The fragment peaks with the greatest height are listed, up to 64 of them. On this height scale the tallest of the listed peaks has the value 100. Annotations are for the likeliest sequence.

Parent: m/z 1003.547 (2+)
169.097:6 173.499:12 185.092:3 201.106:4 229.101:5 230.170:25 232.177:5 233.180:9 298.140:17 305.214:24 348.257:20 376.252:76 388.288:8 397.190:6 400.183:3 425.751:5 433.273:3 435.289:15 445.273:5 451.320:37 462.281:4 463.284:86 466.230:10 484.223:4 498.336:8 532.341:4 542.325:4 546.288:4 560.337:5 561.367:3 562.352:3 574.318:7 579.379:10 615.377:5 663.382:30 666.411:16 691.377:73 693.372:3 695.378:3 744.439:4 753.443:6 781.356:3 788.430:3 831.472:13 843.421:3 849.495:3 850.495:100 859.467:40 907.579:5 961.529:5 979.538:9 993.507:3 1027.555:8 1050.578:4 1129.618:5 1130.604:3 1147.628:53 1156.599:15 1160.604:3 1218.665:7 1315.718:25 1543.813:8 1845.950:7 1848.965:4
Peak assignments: 451.32: y1 +K[TMTpro] | 579.38: y2 +Q | 666.41: y3 +S | 753.44: y4 +S | 850.50: y5 +P | 979.54: y6 +E | 1050.58: y7 +A | 1147.63: y8 +P | 574.32: y8++ | 1218.67: y9 +A | 1315.72: y10 +P | 1543.81: y12 +PM | 376.25: b1 +[TMTpro]-A | 463.28: b2 +S | 560.34: b3 +P | 691.38: b4 +M | 788.43: b5 +P | 859.47: b6 +A | 1027.56: b8 +PA | 1156.60: b9 +E | 561.37: y2-H2O | 562.35: y2-NH3 | 961.53: y6-H2O | 1129.62: y8-H2O | 1130.60: y8-NH3 | 445.27: b2-H2O | 542.33: b3-H2O | 348.26: a1 | 435.29: a2 | 532.34: a3 | 663.38: a4 | 831.47: a6 | 169.10: internal PA | 185.09: internal SP | 201.11: internal PM-CO | 229.10: internal PM | 298.14: internal PAE | 397.19: internal PMPA | 400.18: internal PSSQ | 466.23: internal PAPAE | 305.21: tag ion
Likeliest peptide: [TMTpro]-ASPMPAPAEPSSQK[TMTpro]
Match confidence: 0.99
Mods: a TMTpro tag on the N-terminus and a TMTpro tag on K14
Calculated monoisotopic mass: 2005.0800 Da
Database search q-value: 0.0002
Protein match: Protein piccolo (Pclo, Q9JKS6)
Organism: Rattus norvegicus
Measured neutral mass: 2005.079 Da

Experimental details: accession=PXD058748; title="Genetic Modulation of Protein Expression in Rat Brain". Source organism: Rattus norvegicus. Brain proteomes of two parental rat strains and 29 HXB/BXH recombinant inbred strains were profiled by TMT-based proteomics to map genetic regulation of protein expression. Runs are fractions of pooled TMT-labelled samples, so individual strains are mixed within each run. Conditions of this sample: material: whole brain. The protein sample was treated with trypsin for digestion. The fragmentation method was HCD, and the measurements were made on Orbitrap Fusion.